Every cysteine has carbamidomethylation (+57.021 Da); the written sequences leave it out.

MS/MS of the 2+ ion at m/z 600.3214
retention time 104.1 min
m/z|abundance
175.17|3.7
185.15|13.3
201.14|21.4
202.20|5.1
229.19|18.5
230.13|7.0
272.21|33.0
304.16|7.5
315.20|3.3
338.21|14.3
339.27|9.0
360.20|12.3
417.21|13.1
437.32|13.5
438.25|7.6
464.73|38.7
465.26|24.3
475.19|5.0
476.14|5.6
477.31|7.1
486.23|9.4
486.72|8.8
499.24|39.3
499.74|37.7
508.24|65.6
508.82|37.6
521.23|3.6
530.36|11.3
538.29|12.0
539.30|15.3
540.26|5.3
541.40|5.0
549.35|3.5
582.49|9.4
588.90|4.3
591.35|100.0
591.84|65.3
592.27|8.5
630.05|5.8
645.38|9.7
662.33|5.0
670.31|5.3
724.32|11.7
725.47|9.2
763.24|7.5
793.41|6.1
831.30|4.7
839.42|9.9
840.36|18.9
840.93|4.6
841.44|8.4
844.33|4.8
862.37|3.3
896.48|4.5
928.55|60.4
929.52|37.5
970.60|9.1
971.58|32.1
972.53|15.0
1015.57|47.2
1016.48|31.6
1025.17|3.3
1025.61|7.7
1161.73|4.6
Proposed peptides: {"LASPWDLIER": "99%"}
Elemental formula: C55H86N14O16
Theoretical neutral mass: 1198.6346 Da
Error: -5.3 ppm
Bond coverage: 7 of 9
Protein match: Acetoacetate--CoA ligase (AB1Y20_007478, A0AB34IV47)
Location: 393-402
Order not shown by the fragments: L1-A2, P4-W5
Assignments:
ion	m/z
y1	175.17
y2	304.16
y3	417.21
y4	530.36
y5	645.38
y7	928.55
y7^2	464.73
y8	1015.57
y8^2	508.24
b2	185.15
b3	272.21
b6	670.31
b8	896.48
b9	1025.61
precursor-H2O^2	591.35
y7 M+1	929.52
y8 M+1	1016.48

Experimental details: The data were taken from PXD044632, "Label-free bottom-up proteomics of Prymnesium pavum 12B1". The sample originates from Prymnesium parvum. Digested with trypsin. MS instrument: Orbitrap Fusion | fragmentation: CID. The fragment scans are low resolution (about ±0.5 m/z).